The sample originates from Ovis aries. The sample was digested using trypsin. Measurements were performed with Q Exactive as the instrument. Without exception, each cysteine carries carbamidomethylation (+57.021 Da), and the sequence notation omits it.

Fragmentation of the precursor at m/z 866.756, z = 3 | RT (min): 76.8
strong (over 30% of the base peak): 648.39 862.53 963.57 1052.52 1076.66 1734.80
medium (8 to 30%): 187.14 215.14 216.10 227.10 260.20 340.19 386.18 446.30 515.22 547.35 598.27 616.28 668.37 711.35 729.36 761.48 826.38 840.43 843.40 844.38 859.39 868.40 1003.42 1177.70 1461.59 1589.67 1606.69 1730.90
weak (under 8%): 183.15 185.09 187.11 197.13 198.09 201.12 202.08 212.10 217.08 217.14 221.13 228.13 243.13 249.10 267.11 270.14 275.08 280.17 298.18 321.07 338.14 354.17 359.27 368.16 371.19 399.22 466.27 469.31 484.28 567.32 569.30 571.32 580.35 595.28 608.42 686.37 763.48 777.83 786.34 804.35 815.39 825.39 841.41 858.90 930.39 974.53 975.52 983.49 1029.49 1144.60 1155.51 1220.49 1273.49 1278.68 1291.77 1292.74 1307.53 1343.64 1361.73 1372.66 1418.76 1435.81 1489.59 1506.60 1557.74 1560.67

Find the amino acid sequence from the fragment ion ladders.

A precursor at m/z 866.756 with charge 3+ means a neutral mass of 2597.246 Da.

From the C-terminus, the y series, with water plus one proton (19.018) as its origin:
y2 260.20: +241.18 = a mass that would fit K + L/I
y3 359.27: +99.07 = V
y4 446.30: +87.03 = S
y5 547.35: +101.05 = T
y6 648.39: +101.04 = T
y7 761.48: +113.09 = L/I
y8 862.53: +101.05 = T
y9 963.57: +101.04 = T
y10 1076.66: +113.09 = L/I
y11 1177.70: +101.04 = T
y(n) 1435.81: +258.11 = residues not identified by this step
Difference between MH+ and the last y ion: 1162.44 = residues not identified by this step

In the b series, reading runs from the N-terminus and begins at a proton (1.007):
b(n) 386.18: +385.17 = residues not identified by this step
b(n) 515.22: +129.04 = E
b(n) 616.28: +101.06 = T
b(n) 729.36: +113.08 = L/I
b(n) 843.40: +114.04 = N
b(n) 1003.42: +160.02 = C(+57.02)
b(n) 1220.49: +217.07 = a mass that would fit C(+57.02) + G
b(n) 1307.53: +87.04 = S

Across the two ladders, b 1003.42 to the complement of y 1435.81: 160.03 = C(+57.02)
Across the two ladders, b 1220.49 to the complement of y 1435.81: 57.04 = G
Across the two ladders, b 1307.53 to the complement of y 1177.70: 114.03 = N

That gives [gap 385.17]ETLNCCGSNTLTTLTTSV[gap 241.18]; these steps do not settle the rest. I and L are not distinguished.

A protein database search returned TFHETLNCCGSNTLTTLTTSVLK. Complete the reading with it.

385.17 = TFH (calculated 385.175)
241.18 = LK (calculated 241.179)
Its calculated mass is 2597.247 Da, and the precursor gives 2597.246.

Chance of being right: 0.99
Peak assignments:
mz,ion
187.11,int(SV)
198.09,int(NT-18)
202.08,int(SN)
215.14,y4-17(2+)
216.10,int(NT)
221.13,a2
228.13,int(LN)
249.10,int(HE-18)
260.20,y2
267.11,int(HE)
275.08,int(NC)
321.07,int(CC)
359.27,y3
368.16,int(HET)
386.18,b3
446.30,y4
515.22,b4
547.35,y5
580.35,y11-18(2+)
598.27,b5-18
616.28,b5
648.39,y6
711.35,b6-18
729.36,b6
761.48,y7
825.39,b7-18
826.38,b7-17
843.40,b7
862.53,y8
963.57,y9
983.49,y18-17(2+)
1003.42,b8
1076.66,y10
1177.70,y11
1220.49,b10
1291.77,y12
1307.53,b11
1418.76,y14-17
1435.81,y14